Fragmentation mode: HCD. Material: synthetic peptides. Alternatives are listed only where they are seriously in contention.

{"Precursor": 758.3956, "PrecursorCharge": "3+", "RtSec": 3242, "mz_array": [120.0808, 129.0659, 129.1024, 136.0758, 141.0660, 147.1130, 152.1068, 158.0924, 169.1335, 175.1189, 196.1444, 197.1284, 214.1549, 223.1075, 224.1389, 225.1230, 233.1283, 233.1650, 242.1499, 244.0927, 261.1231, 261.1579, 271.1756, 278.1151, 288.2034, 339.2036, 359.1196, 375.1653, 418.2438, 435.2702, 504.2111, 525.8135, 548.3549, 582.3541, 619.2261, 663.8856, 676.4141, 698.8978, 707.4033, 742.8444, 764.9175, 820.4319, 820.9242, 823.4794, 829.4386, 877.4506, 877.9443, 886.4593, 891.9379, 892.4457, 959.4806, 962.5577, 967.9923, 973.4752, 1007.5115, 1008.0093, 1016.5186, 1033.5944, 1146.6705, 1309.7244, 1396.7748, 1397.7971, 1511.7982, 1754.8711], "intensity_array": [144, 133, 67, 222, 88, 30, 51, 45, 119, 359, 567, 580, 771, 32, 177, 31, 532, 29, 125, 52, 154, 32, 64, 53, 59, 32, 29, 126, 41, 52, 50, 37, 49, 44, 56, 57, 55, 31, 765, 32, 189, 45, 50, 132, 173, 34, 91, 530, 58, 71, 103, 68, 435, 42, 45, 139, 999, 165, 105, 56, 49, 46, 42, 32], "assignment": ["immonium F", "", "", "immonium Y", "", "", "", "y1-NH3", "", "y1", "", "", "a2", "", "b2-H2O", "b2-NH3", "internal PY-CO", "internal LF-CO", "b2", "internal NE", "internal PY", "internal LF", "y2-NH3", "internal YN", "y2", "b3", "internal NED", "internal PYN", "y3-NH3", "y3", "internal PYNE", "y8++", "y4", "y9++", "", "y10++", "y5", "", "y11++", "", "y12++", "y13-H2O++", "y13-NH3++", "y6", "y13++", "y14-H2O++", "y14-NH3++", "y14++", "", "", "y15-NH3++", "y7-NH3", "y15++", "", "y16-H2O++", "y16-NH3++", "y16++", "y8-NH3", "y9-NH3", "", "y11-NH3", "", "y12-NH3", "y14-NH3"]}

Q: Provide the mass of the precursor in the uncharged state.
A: 2272.165 Da = 3 × (m/z − 1.00728).

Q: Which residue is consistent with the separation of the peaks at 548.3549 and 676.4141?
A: Gap of 128.0592 observed, consistent with residue mass 128.0586 for glutamine (Q).

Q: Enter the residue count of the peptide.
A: 18 residues long.

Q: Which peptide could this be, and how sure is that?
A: QLPYNEDSYLARFQLFLR
Assignment confidence: 99%